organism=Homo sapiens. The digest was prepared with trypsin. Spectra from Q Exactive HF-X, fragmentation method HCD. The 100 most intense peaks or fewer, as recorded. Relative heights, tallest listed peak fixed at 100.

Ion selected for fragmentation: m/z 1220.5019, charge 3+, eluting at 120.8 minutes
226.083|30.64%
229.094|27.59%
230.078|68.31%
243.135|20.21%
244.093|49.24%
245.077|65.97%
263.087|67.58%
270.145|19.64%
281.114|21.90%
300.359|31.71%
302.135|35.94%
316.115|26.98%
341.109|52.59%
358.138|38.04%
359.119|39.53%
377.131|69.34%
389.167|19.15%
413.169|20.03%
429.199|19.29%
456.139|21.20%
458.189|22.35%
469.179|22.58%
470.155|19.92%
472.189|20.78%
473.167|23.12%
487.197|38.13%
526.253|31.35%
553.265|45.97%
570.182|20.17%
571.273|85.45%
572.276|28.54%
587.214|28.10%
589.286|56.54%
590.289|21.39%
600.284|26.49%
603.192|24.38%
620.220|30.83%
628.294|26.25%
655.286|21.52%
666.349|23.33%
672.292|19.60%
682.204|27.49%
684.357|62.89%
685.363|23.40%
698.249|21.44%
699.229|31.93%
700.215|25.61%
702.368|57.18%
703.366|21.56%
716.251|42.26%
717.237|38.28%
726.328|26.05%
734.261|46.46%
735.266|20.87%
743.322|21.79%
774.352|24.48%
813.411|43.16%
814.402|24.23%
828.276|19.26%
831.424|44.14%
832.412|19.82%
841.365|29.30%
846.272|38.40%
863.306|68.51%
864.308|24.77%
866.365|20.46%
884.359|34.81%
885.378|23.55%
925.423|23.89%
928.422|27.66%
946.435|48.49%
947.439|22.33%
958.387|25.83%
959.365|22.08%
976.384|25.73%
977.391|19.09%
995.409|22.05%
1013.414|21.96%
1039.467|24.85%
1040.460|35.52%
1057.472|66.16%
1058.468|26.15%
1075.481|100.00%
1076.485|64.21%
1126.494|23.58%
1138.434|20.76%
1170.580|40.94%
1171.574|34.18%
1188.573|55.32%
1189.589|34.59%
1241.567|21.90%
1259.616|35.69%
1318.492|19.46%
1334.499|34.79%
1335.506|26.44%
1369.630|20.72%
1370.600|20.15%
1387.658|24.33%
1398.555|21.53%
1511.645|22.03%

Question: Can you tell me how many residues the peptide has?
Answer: It contains 33 residues.

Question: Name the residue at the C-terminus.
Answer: Residue: glutamate (E).

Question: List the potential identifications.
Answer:
1. TAESSLLEDEIAQGEELDS(+79.97)LDGGDEIENNENDE [very high]

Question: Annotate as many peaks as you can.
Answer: 226.083 [int. EN-H2O]; 229.094 [int. NN]; 230.078 [int. ND]; 243.135 [int. LE]; 244.093 [int. EN]; 245.077 [y2-H2O]; 263.087 [y2]; 302.135 [b3]; 316.115 [int. GEE]; 358.138 [int. ENN]; 359.119 [y3-H2O]; 377.131 [y3]; 389.167 [b4]; 429.199 [int. DEIA]; 458.189 [b5-H2O]; 473.167 [int. NEND]; 571.273 [b6-H2O]; 572.276 [b6-H2O 13C]; 589.286 [b6]; 590.289 [b6 13C]; 603.192 [y5-NH3]; 620.220 [y5]; 684.357 [b7-H2O]; 685.363 [b7-H2O 13C]; 702.368 [b7]; 703.366 [b7 13C]; 716.251 [y6-H2O]; 717.237 [y6-NH3]; 734.261 [y6]; 735.266 [y6 13C]; 813.411 [b8-H2O]; 831.424 [b8]; 846.272 [y7-NH3]; 863.306 [y7]; 864.308 [y7 13C]; 928.422 [b9-H2O]; 946.435 [b9]; 947.439 [b9 13C]; 958.387 [y8-H2O]; 959.365 [y8-NH3]; 976.384 [y8]; 977.391 [y8 13C]; 1057.472 [b10-H2O]; 1058.468 [b10-H2O 13C]; 1075.481 [b10]; 1076.485 [b10 13C]; 1188.573 [b11]; 1259.616 [b12]; 1334.499 [y12]; 1335.506 [y12 13C]; 1369.630 [b13-H2O]; 1387.658 [b13]

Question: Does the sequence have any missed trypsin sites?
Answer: Zero.